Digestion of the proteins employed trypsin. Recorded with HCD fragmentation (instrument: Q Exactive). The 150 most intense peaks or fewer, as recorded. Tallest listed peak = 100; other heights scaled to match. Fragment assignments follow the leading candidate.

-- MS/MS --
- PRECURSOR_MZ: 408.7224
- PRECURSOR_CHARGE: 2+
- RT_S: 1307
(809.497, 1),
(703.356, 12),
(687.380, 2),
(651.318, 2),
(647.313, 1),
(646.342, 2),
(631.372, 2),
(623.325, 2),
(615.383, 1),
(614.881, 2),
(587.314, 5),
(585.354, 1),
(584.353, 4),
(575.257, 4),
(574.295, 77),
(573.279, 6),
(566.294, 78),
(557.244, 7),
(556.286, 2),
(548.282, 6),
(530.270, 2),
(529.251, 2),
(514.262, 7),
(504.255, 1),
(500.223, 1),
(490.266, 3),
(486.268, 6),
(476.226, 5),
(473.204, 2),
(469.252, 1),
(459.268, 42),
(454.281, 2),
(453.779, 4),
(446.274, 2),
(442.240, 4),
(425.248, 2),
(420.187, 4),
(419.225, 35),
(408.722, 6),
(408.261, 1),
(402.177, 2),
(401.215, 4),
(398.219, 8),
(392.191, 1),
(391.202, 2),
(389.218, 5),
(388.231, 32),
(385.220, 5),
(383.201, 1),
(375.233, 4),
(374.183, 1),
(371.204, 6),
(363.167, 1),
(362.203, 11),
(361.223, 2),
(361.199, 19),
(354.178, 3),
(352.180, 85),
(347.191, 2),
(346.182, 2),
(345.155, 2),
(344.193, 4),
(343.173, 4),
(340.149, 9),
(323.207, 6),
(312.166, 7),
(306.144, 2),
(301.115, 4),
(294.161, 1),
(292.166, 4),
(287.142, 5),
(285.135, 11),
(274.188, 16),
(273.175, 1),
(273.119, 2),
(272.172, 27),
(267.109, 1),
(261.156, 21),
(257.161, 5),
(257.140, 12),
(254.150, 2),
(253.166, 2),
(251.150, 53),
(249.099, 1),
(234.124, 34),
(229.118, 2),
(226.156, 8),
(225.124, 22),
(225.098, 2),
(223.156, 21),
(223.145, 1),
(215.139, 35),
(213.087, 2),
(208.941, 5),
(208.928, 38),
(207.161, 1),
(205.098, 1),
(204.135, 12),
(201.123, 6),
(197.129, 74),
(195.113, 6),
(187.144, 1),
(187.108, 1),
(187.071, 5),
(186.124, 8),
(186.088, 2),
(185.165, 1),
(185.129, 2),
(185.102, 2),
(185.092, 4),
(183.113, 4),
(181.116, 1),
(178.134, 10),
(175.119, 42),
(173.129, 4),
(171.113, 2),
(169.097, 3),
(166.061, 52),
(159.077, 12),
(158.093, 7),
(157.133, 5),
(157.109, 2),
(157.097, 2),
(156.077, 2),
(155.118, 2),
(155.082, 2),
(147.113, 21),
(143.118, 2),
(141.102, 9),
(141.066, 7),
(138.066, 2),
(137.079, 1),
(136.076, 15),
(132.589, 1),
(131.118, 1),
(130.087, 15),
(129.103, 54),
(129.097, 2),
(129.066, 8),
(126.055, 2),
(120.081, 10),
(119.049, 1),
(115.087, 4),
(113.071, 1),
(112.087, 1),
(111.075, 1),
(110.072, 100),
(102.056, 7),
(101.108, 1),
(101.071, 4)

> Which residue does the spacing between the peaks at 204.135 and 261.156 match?
Peak-to-peak difference 57.021; matches glycine (G), residue mass 57.021.

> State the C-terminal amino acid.
K (lysine).

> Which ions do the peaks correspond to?
- immonium H, 110.072
- y7++, 352.180
- y6, 566.294
- y1-H2O, 129.103
- b2, 251.150
- y5, 419.225
- y1, 147.113
- y3, 261.156
- a2, 223.156
- y1-NH3, 130.087
- y7, 703.356
- y2, 204.135
- immonium F, 120.081
- b3, 398.219
- y2-H2O, 186.124
- y6-H2O, 548.282
- parent++, 408.722
- y5-H2O, 401.215
- y7-H2O++, 343.173
- y4-H2O, 344.193
- b5, 556.286
- internal-GTGG, 273.119
- internal-FGT, 306.144
- immonium H iso1, 111.075
- immonium K, 101.108
- internal-FGTG, 363.167
- y2-NH3, 187.108

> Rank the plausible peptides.
IHFGTGGK
Confidence in the match: 0.99
Alternatives: none close
Probably mixed in: IRDEHPDWR/3 at m/z 408.54, with y1 175.119, y2 361.199, b3 385.220, y3 476.226, b4 514.262, y4 573.279, b5 651.318